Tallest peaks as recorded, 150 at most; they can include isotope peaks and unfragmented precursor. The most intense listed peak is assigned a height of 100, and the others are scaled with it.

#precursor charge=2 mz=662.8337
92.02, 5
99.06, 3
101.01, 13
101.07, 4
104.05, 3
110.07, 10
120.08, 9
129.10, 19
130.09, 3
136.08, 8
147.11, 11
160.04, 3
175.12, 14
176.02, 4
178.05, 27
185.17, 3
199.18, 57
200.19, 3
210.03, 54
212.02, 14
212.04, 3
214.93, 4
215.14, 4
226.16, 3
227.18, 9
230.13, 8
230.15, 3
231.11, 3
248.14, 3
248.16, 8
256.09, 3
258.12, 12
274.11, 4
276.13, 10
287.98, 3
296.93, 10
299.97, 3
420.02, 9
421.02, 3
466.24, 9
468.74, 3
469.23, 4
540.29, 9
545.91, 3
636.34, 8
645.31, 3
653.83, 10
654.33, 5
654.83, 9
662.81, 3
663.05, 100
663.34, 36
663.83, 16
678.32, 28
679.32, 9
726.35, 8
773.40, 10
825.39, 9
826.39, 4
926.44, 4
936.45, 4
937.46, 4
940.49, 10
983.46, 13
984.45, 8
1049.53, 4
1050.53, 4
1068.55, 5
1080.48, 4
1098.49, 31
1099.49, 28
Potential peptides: {"LIDGTFPDYQR": 0.99}
Modified residues: none; Elemental formula: C60H89N15O19; Mass error: +5.2 ppm; Intensity explained: 35%; Cleavages seen: 7 of 10; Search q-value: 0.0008; Neutral mass: 1323.653 Da; Stretches of unproven order: P7-D8, Y9-Q10
Ion assignments: 199.18 a2, 1098.49 y9, 678.32 y5, 1099.49 y9 M+1, 175.12 y1, 983.46 y8, 653.83 precursor-18(2+), 679.32 y5 M+1, 120.08 Imm-F, 466.24 y3, 227.18 b2, 825.39 y6, 984.45 y8 M+1, 136.08 Imm-Y, 654.33 precursor-18(2+) M+1, 1080.48 y9-18, 826.39 y6 M+1, 101.07 Imm-Q, 274.11 DGT internal, 926.44 y7, 256.09 DGT-18 internal, 200.19 a2 M+1

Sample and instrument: Cleavage enzyme: trypsin. Mass spectrometer: Q Exactive.